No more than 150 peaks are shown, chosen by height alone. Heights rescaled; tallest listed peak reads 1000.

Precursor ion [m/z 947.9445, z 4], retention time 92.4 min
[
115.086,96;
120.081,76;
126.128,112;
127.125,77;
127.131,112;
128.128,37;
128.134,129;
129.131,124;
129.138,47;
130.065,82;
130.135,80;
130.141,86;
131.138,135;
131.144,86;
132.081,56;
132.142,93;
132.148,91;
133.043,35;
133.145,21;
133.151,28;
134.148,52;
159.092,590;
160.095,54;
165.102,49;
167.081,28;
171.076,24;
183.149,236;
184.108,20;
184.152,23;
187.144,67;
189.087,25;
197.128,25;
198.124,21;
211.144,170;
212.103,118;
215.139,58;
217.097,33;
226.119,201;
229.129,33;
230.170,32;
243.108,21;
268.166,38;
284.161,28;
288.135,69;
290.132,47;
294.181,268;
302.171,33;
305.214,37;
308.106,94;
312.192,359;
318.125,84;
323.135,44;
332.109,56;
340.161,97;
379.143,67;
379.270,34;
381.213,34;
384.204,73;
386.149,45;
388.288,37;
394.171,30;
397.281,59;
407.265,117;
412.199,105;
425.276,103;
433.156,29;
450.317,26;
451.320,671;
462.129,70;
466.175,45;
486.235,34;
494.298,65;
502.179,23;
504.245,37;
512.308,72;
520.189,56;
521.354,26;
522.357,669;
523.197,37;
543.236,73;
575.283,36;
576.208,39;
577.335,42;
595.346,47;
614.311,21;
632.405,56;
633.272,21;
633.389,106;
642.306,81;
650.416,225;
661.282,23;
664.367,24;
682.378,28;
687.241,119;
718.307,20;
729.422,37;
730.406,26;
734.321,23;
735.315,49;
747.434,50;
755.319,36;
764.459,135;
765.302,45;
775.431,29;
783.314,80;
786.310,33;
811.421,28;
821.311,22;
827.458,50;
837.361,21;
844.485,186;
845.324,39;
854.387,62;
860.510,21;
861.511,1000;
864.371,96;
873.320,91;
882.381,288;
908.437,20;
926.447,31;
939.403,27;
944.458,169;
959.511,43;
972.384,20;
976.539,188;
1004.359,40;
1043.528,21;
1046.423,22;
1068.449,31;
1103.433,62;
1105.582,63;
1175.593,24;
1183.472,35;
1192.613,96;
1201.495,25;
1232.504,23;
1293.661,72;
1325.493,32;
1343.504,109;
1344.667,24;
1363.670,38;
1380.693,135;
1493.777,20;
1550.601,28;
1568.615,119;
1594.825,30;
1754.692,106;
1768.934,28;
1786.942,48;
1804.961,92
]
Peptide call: FC[Carbamidomethyl]ASGPYVGEDC[Carbamidomethyl]PQWMVPITISTSEDPNQAK[TMTpro]
Probability correct: 0.99
Molecular formula: C159[13C]7H251N39[15N]2O54S3 | Theoretical neutral mass: 3787.7493 Da | Share of listed intensity explained: 80% | Species: Rattus norvegicus | Order not shown by the fragments: F1-C2, P6-Y7, P13-Q14, M16-V17, P18-I19
Assignments:
- 451.320: y1+
- 522.357: y2+
- 650.416: y3+
- 764.459: y4+
- 861.511: y5+
- 976.539: y6+
- 1105.582: y7+
- 1192.613: y8+
- 1293.661: y9+
- 1380.693: y10+
- 1493.777: y11+
- 1594.825: y12+
- 1804.961: y14+
- 308.106: b2+
- 379.143: b3+
- 466.175: b4+
- 523.197: b5+
- 783.314: b7+
- 882.381: b8+
- 939.403: b9+
- 1068.449: b10+
- 1183.472: b11+
- 1343.504: b12+
- 1568.615: b14+
- 1754.692: b15+
- 632.405: y3-H2O+
- 633.389: y3-NH3+
- 747.434: y4-NH3+
- 844.485: y5-NH3+
- 959.511: y6-NH3+
- 1175.593: y8-NH3+
- 1363.670: y10-NH3+
- 1786.942: y14-H2O+
- 765.302: b7-H2O+
- 864.371: b8-H2O+
- 1325.493: b12-H2O+
- 1550.601: b14-H2O+
- 755.319: a7+
- 854.387: a8+
- 171.076: int. ST-H2O
- 183.149: int. PI-CO
- 184.108: int. PN-CO
- 187.144: int. IT-CO
- 189.087: int. ST
- 197.128: int. VP
- 198.124: int. PQ-CO
- 211.144: int. PI
- 212.103: int. PN
- 215.139: int. IT
- 226.119: int. PQ
- 243.108: int. NQ
- 284.161: int. TIS-H2O
- 290.132: int. WM-CO
- 294.181: int. PIT-H2O
- 302.171: int. TIS
- 312.192: int. PIT
- 318.125: int. WM
- 332.109: int. SED
- 340.161: int. PNQ
- 386.149: int. C[Carbamidomethyl]PQ
- 412.199: int. PQW
- 425.276: int. PITI
- 433.156: int. TSED
- 462.129: int. GEDC[Carbamidomethyl]
- 512.308: int. PITIS
- 543.236: int. PQWM
- 642.306: int. PQWMV
- 661.282: int. PYVGED
- 120.081: immonium F
- 133.043: immonium C(cam)
- 159.092: immonium W
- 305.214: tag ion
- 126.128: reporter
- 127.125: reporter
- 127.131: reporter
- 128.128: reporter
- 128.134: reporter
- 129.131: reporter
- 129.138: reporter
- 130.135: reporter
- 130.141: reporter
- 131.138: reporter
- 131.144: reporter
- 132.142: reporter
- 132.148: reporter
- 133.145: reporter
- 133.151: reporter
- 134.148: reporter
- 160.095: immonium W 13C
- 184.152: int. PI-CO 13C

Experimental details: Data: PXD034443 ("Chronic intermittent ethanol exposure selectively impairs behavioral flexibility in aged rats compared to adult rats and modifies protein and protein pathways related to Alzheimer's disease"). The material is from Rattus norvegicus. Experimental condition: material: hippocampus; time: young adult (8 weeks old at start); tmt mix: ethanol gavage and water gavage rats; fraction: 20. Digestion was done with trypsin. Run on Q Exactive HF.